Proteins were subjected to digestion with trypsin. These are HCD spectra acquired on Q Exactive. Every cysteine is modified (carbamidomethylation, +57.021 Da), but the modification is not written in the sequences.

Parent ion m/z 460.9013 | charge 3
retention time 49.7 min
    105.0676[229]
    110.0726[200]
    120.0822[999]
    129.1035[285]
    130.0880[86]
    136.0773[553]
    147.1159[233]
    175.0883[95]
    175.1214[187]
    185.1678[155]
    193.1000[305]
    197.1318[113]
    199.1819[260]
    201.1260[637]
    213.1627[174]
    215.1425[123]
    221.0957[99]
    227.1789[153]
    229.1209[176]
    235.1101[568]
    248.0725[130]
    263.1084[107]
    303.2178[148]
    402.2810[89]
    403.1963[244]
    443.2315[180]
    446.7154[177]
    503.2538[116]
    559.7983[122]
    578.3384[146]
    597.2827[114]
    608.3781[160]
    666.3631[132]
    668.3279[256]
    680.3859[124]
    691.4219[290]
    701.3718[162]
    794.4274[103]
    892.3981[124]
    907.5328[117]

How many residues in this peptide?
Residue count: 11.

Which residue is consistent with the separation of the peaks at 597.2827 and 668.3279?
The distance between the peaks is 71.0452, which fits the residue mass of alanine (A), 71.0371.

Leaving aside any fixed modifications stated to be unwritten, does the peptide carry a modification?
Modifications to report: none.

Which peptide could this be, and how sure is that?
DFILSHAVYCR, probability 0.99

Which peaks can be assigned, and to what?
{"imm H": 110.0726, "imm F": 120.0822, "imm Y": 136.0773, "y1": 175.1214, "int. IL-CO": 199.1819, "int. LS": 201.1260, "int. IL": 227.1789, "a2": 235.1101, "b2": 263.1084, "y6++": 403.1963, "y7++": 446.7154, "y8++": 503.2538, "y9++": 559.7983, "y4": 597.2827, "y5": 668.3279, "y7": 892.3981}

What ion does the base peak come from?
m/z 120.0822 = imm F; the immonium ion of phenylalanine.

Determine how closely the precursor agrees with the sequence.
Calculated m/z 460.8958 implies an error of +11.9 ppm.

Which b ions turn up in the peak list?
b2.

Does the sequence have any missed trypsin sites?
Missed cleavages: none.